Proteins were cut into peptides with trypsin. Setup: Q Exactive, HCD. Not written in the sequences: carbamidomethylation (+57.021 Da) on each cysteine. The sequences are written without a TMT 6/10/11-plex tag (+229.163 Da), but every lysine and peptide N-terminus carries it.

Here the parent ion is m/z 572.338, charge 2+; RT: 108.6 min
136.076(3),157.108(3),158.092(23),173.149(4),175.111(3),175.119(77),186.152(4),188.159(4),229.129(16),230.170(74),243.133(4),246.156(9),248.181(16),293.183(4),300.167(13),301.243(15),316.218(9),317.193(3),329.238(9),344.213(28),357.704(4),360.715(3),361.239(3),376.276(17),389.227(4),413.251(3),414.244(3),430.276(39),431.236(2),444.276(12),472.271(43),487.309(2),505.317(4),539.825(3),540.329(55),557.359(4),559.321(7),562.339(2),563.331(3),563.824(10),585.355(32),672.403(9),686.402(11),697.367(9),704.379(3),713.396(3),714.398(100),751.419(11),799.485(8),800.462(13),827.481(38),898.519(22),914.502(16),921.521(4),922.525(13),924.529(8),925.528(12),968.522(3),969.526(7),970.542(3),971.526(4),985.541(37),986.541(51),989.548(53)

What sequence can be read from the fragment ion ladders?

Neutral precursor mass: 1142.661 Da, from m/z 572.338 at charge 2+.

y series, C-terminal end first, starting from the mass of water plus a proton (19.018):
y1 175.119: +156.101 = R
y2 246.156: +71.037 = A
y3 317.193: +71.037 = A
y4 430.276: +113.083 = L/I
y5 559.321: +129.045 = E
y6 672.403: +113.082 = L/I
y7 800.462: +128.059 = Q
Spacing between the final y ion and MH+: 343.21 = N with the terminal +229.16

b ladder as read from the N-terminus, with a proton (1.007) as the base:
b1 344.213: +343.206 = N with the terminal +229.16
b2 472.271: +128.058 = Q
b3 585.355: +113.084 = L/I
b4 714.398: +129.043 = E
b5 827.481: +113.083 = L/I
b6 898.519: +71.038 = A
Gap between the last b ion and the whole peptide (MH+, less water): 227.14 = a gap (could be A + R, or L/I + N, or Q + V, in either order)

For the matched peptide, NQLELAAR, the calculated mass is 1142.661 Da. The mass differences alone cannot distinguish L from I.

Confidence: very strong
Assigned peaks: 157.108 y1-H2O | 158.092 y1-NH3 | 175.119 y1 | 229.129 y2-NH3 | 230.170 cleaved tag | 243.133 internal LE | 246.156 y2 | 300.167 y3-NH3 | 316.218 a1 | 317.193 y3 | 344.213 b1 | 413.251 y4-NH3 | 430.276 y4 | 444.276 a2 | 472.271 b2 | 557.359 a3 | 559.321 y5 | 563.331 p-H2O^2+ | 563.824 p-NH3^2+ | 585.355 b3 | 672.403 y6 | 686.402 a4 | 697.367 b4-NH3 | 714.398 b4 | 799.485 a5 | 800.462 y7 | 827.481 b5 | 898.519 b6